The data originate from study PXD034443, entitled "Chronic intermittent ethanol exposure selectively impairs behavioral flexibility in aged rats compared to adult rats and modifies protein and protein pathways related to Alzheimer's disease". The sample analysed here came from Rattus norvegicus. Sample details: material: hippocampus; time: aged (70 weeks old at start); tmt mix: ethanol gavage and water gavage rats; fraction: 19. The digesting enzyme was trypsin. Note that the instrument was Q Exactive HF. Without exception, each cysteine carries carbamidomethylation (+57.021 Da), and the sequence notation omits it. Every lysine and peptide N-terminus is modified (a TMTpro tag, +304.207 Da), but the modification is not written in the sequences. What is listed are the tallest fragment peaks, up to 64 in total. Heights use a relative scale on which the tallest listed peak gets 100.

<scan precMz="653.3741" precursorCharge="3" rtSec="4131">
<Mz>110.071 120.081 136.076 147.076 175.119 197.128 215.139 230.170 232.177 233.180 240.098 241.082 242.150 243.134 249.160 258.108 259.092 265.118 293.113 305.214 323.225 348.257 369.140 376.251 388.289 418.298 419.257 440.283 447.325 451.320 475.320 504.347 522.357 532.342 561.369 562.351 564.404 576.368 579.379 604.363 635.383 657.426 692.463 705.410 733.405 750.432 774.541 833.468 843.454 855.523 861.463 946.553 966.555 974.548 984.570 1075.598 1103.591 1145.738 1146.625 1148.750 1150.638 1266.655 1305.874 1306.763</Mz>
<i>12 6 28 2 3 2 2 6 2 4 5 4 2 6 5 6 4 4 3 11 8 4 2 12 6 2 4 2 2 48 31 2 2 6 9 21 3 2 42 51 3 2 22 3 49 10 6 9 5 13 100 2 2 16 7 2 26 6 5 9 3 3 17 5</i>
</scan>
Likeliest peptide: AVEEQIEYLQK, 99%
Modified residues: only the fixed ones
Mass error: -0.6 ppm
Intensity explained: 79%
Precursor neutral mass: 1957.100 Da
Marked peaks: 136.076: imm. Y, 215.139: internal-IE-CO, 240.098: internal-EQ-H2O, 241.082: internal-EE-H2O, 242.150: internal-QI, 243.134: internal-IE, 258.108: internal-EQ, 259.092: internal-EE, 265.118: internal-EY-CO, 293.113: internal-EY, 305.214: intact tag, 348.257: a1, 376.251: b1, 447.325: a2, 451.320: y1, 475.320: b2, 561.369: y2-H2O, 562.351: y2-NH3, 576.368: a3, 579.379: y2, 604.363: b3, 692.463: y3, 705.410: a4, 733.405: b4, 833.468: a5, 843.454: b5-H2O, 855.523: y4, 861.463: b5, 946.553: a6, 966.555: y5-H2O, 974.548: b6, 984.570: y5, 1075.598: a7, 1103.591: b7, 1266.655: b8